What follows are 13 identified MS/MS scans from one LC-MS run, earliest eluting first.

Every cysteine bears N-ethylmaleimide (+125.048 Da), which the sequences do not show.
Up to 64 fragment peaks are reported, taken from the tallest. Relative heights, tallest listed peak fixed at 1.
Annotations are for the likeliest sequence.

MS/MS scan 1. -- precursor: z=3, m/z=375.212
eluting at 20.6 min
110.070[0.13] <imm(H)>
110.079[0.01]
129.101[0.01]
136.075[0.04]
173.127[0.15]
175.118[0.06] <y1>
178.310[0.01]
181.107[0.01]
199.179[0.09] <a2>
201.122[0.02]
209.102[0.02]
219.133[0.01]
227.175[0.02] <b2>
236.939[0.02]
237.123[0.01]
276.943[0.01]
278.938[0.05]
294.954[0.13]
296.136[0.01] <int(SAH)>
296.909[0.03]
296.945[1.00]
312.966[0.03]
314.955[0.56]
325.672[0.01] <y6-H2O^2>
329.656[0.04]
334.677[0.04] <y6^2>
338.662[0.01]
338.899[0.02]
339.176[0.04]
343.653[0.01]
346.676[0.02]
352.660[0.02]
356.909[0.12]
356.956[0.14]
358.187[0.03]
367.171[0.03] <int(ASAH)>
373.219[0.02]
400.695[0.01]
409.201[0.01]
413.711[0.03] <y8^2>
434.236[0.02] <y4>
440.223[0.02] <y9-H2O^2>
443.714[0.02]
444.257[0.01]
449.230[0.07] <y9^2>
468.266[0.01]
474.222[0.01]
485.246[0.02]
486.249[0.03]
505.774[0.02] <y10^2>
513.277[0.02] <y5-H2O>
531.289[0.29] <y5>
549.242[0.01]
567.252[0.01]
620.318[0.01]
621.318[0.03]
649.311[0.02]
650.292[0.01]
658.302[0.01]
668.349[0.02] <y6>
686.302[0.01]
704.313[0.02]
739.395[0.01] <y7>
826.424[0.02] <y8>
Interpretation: LLASAHPSTAR (high)
Calculated monoisotopic mass: 1122.6146 Da | Explained intensity: 24% | Backbone bonds with an ion: 8 of 10 | Neutral mass: 1122.614 Da

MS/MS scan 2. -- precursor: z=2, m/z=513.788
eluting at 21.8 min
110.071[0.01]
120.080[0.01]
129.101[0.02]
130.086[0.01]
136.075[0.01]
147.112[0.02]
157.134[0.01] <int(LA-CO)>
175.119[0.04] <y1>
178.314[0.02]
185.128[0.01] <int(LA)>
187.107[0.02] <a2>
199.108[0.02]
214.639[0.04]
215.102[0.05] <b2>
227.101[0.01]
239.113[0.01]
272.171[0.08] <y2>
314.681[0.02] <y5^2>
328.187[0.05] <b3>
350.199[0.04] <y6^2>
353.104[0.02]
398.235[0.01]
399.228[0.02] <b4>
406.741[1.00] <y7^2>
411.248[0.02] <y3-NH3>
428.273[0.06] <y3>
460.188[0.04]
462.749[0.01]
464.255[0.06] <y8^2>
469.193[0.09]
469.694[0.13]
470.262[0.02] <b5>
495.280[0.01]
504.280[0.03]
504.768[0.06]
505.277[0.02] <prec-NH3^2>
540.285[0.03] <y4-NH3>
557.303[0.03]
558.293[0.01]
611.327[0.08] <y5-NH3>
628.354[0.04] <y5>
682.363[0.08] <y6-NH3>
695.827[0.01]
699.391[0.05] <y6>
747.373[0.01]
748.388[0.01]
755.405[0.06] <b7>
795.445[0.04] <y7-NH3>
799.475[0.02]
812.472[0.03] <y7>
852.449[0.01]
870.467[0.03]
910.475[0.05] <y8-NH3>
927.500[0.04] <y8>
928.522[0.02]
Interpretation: VDLAAERPR (high)
Calculated monoisotopic mass: 1025.5618 Da | Explained intensity: 72% | Backbone bonds with an ion: 8 of 8 | Neutral mass: 1025.561 Da

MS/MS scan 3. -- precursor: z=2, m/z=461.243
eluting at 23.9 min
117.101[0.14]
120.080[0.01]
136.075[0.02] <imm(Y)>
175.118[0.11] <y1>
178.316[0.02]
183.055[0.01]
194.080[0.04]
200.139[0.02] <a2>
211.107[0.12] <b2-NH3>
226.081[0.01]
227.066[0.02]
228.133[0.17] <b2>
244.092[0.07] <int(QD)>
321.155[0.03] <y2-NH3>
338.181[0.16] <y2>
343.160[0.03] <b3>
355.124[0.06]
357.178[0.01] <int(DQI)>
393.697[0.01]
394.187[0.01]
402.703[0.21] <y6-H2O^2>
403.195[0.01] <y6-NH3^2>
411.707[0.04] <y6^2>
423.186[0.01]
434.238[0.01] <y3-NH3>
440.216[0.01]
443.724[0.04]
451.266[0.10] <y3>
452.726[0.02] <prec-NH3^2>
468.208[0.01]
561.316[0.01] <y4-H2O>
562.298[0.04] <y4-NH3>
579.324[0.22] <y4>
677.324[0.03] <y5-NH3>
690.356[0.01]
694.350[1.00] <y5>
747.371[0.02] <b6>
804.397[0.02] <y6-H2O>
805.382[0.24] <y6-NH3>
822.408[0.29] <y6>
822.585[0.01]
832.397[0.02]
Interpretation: VQDQIYR (high)
Calculated monoisotopic mass: 920.4716 Da | Explained intensity: 87% | Backbone bonds with an ion: 6 of 6 | Neutral mass: 920.471 Da

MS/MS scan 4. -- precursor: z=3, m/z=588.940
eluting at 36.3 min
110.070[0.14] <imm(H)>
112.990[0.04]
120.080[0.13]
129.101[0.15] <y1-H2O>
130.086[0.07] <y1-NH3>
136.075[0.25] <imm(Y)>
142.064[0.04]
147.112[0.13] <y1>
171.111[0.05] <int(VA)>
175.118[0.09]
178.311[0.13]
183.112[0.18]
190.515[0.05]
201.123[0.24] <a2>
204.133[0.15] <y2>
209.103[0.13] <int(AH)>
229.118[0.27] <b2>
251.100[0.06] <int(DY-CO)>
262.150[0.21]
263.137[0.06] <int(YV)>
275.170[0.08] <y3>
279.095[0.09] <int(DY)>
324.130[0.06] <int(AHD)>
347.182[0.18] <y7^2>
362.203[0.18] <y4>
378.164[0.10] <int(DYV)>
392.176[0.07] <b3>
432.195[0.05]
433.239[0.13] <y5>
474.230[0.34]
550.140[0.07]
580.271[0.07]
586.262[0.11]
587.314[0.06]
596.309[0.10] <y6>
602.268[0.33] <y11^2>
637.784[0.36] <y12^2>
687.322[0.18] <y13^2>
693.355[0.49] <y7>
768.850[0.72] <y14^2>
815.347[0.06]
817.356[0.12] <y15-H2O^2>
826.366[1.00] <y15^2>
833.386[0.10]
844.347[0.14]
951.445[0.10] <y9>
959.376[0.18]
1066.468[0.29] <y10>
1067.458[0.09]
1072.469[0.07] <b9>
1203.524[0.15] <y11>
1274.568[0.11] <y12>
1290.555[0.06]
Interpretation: IDYVAHDEEPYASAGK (high)
Calculated monoisotopic mass: 1763.8002 Da | Explained intensity: 75% | Backbone bonds with an ion: 14 of 15 | Neutral mass: 1763.798 Da

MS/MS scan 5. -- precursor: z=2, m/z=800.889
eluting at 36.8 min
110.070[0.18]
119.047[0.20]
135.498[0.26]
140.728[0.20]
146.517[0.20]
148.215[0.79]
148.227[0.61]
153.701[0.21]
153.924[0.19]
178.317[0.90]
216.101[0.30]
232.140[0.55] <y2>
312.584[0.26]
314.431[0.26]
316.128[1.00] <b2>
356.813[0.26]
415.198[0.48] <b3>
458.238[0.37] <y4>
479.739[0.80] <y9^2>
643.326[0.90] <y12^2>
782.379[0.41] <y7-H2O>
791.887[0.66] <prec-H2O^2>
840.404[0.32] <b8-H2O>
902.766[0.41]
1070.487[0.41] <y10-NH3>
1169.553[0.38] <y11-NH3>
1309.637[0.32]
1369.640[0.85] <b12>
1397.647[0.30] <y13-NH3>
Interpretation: WEVVETGGERPEGR (fairly high)
Calculated monoisotopic mass: 1599.7641 Da | Explained intensity: 57% | Backbone bonds with an ion: 5 of 13 | Neutral mass: 1599.763 Da

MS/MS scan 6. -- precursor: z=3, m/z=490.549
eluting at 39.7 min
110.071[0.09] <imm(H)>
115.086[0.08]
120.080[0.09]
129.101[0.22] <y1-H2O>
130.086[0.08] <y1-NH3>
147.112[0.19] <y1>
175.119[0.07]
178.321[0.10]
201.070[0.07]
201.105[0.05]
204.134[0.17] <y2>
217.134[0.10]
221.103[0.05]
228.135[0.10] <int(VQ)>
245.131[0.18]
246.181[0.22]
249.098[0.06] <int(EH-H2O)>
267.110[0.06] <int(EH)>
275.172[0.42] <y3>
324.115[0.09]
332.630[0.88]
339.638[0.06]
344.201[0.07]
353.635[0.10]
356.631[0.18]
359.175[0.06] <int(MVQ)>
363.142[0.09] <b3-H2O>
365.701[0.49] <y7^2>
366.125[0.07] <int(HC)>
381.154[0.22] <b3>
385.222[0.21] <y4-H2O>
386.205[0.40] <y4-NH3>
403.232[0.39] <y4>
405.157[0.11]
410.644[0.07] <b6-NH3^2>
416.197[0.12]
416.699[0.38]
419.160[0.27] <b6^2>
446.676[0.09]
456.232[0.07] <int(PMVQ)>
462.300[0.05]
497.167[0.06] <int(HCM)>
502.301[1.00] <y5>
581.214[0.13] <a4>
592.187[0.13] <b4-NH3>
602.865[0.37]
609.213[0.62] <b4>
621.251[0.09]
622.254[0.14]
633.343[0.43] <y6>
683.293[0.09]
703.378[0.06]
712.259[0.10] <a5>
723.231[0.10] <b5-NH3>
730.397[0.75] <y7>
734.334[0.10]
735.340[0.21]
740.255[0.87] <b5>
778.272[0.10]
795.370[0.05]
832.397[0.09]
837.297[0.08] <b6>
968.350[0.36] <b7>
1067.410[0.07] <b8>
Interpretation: NEHCMPMVQAGK (high)
Calculated monoisotopic mass: 1468.6261 Da | Explained intensity: 66% | Backbone bonds with an ion: 9 of 11 | Neutral mass: 1468.625 Da

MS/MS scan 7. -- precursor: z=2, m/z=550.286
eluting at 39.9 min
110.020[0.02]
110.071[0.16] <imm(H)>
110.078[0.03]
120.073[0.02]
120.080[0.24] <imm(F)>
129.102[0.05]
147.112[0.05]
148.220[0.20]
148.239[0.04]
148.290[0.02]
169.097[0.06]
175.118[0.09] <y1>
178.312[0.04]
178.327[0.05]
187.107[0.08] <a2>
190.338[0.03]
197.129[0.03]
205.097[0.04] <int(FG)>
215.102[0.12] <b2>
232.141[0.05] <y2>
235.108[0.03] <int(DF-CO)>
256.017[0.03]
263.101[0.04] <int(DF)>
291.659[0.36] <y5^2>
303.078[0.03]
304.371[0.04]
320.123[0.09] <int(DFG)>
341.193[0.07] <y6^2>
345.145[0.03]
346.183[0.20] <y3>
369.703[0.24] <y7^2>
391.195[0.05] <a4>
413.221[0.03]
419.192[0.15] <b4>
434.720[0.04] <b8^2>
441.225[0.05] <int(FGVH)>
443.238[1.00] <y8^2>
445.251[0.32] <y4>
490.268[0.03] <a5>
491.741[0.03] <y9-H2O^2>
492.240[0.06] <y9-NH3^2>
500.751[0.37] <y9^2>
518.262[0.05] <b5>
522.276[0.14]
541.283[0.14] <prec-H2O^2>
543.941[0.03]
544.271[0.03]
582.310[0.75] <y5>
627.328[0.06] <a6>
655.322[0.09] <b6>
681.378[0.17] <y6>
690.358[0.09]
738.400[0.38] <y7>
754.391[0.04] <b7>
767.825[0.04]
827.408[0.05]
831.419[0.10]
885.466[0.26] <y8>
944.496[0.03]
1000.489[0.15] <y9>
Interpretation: VDFGVHVNGR (high)
Calculated monoisotopic mass: 1098.5570 Da | Explained intensity: 82% | Backbone bonds with an ion: 9 of 9 | Neutral mass: 1098.557 Da

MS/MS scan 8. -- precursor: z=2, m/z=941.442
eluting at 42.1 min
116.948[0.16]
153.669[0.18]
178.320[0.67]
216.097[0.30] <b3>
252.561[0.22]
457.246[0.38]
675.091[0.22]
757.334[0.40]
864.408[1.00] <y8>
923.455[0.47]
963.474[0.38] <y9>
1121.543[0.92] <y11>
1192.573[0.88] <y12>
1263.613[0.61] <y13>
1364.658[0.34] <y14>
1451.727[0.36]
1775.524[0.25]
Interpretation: SAGAGSSTAASAVGEDLTSSR (fairly high)
Calculated monoisotopic mass: 1880.8712 Da | Explained intensity: 57% | Backbone bonds with an ion: 7 of 20 | Neutral mass: 1880.869 Da

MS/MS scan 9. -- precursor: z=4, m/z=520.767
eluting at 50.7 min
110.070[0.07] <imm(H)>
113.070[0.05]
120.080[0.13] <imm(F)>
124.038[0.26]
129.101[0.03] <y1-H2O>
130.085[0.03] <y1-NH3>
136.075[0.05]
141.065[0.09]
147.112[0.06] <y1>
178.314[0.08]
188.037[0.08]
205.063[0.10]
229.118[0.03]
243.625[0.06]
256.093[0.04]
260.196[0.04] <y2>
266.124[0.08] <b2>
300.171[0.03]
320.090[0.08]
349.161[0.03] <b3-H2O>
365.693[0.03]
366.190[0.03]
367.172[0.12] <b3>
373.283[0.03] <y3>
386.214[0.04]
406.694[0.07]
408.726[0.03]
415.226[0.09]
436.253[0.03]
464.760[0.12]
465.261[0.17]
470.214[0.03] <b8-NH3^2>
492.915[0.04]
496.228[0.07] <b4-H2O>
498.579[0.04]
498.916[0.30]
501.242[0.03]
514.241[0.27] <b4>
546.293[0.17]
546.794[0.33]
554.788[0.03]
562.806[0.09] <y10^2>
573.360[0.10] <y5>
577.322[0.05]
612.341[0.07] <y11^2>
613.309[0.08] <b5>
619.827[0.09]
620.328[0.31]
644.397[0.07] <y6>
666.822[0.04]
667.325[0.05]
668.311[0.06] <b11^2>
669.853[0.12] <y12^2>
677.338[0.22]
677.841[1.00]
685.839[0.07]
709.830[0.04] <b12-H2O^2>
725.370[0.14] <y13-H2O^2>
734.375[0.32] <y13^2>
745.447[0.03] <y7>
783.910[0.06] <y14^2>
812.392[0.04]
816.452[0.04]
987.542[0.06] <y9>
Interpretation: HQTFVEDVHNQTAAEILK (high)
Calculated monoisotopic mass: 2079.0385 Da | Explained intensity: 34% | Backbone bonds with an ion: 14 of 17 | Neutral mass: 2079.039 Da

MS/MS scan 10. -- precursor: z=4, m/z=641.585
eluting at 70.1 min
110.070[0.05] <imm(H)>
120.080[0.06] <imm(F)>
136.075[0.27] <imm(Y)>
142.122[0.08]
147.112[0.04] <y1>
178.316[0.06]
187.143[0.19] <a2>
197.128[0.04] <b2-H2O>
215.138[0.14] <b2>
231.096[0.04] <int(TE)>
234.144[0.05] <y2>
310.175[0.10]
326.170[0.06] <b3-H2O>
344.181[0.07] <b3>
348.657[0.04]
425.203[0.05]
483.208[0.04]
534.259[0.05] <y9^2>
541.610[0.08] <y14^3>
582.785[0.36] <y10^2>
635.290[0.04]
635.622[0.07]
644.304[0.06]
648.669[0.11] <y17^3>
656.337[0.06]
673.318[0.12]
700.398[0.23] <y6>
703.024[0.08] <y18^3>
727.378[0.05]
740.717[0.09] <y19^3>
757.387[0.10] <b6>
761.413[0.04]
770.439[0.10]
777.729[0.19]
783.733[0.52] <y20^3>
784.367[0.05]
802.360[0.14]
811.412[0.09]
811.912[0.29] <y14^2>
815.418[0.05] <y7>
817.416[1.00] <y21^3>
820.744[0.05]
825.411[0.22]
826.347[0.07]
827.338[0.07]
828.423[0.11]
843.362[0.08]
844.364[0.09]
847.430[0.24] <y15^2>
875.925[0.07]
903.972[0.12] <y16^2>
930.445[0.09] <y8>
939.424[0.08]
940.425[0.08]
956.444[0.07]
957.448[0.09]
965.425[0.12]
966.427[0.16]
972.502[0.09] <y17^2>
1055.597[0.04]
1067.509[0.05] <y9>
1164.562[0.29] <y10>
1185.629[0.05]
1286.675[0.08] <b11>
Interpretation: ITELYHLAPTFLPHDDPQQLSK (high)
Calculated monoisotopic mass: 2562.3118 Da | Explained intensity: 64% | Backbone bonds with an ion: 16 of 21 | Neutral mass: 2562.311 Da
Likely co-fragmented peptide: QSFHVDELYETFDYK, charge 3, m/z 640.96; its peaks: y2 310.175, y3 425.203, y5 673.318, y6 802.360, b7 843.362, b8 956.444, y7 965.425

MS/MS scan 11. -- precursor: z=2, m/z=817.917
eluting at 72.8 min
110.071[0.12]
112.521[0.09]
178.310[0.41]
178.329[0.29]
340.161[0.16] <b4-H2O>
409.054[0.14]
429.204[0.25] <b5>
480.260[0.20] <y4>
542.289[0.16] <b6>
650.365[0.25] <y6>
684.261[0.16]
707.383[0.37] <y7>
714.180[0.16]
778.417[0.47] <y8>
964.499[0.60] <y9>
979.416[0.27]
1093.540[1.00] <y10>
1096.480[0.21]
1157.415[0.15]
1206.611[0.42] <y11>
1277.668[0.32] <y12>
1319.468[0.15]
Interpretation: AASQAIEWAGGLGFTR (high)
Calculated monoisotopic mass: 1633.8213 Da | Explained intensity: 66% | Backbone bonds with an ion: 8 of 15 | Neutral mass: 1633.819 Da

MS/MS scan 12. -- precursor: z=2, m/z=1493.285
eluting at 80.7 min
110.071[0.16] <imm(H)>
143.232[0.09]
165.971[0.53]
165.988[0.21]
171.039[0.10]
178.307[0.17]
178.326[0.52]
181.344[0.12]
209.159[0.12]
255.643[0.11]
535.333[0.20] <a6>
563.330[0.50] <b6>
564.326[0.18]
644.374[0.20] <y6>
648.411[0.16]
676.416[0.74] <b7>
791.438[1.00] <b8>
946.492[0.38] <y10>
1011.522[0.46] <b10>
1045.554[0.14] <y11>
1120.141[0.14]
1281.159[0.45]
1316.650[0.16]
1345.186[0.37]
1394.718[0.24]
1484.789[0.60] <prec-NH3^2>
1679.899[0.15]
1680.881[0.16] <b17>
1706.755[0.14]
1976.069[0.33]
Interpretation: VVVGAHIDGYPVVSGETFIVGASSPITGTR (fairly high)
Calculated monoisotopic mass: 2984.5607 Da | Explained intensity: 51% | Backbone bonds with an ion: 8 of 29 | Neutral mass: 2984.555 Da

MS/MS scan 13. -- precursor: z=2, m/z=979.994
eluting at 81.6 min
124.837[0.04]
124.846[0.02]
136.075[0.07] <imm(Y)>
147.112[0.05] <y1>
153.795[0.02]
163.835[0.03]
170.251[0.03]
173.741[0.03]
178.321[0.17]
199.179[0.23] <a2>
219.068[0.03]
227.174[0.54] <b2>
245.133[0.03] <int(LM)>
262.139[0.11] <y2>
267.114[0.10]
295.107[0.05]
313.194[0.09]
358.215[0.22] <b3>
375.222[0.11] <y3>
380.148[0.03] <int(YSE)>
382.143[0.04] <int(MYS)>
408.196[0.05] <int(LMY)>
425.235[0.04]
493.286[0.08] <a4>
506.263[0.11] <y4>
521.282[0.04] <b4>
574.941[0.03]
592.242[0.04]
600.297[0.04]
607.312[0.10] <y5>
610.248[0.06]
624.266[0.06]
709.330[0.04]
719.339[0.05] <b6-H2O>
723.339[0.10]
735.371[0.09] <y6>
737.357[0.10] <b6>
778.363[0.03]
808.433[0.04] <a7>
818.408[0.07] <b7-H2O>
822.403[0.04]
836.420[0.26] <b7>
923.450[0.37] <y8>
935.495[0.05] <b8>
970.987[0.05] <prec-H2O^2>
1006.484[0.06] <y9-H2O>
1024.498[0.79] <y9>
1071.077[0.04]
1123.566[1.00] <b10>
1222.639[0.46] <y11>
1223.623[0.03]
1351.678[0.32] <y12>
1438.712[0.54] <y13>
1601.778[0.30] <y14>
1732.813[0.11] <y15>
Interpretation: ILMYSEVVTSTQTMLDK (high)
Calculated monoisotopic mass: 1957.9741 Da | Explained intensity: 85% | Backbone bonds with an ion: 15 of 16 | Neutral mass: 1957.973 Da

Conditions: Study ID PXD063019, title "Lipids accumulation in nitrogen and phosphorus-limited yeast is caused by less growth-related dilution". The study covers Yarrowia lipolytica and Rhodotorula toruloides. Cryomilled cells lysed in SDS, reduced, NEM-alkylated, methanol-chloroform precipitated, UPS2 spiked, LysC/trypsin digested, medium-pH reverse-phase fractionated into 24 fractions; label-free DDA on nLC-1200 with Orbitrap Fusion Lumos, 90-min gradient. Experimental condition: strain: IFO0880; material: cells; method: label-free data-dependent acquisition, Orbitrap Fusion Lumos. Enzyme used for proteolysis: trypsin. The fragmentation method was HCD.